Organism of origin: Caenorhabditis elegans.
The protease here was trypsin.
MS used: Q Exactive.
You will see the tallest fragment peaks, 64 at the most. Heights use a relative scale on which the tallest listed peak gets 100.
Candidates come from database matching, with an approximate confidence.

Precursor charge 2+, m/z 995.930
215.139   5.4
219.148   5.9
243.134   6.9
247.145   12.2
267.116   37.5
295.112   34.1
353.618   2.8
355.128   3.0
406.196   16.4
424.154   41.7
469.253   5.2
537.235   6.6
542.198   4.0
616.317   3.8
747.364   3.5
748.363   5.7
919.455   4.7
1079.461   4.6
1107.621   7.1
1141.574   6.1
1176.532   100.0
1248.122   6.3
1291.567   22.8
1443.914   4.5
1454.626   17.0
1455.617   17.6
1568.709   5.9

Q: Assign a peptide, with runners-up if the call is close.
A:
1. MYELYDPC[+57.0215]TAMFFFR - 99%

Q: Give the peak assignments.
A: 1176.53 -> y9, 424.15 -> b3, 267.12 -> a2, 295.11 -> b2, 1291.57 -> y10, 1454.63 -> y11, 406.20 -> internal YEL, 243.13 -> internal EL, 537.24 -> b4, 215.14 -> internal EL-CO, 469.25 -> y3, 919.46 -> y7, 1079.46 -> y8, 616.32 -> y4, 747.36 -> y5

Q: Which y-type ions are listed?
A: y3, y4, y5, y7, y8, y9, y10 and y11.

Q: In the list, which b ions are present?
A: b2, b3 and b4.

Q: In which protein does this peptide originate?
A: Thioredoxin-like protein (dib-1, L8E6I4), residues 72 to 86.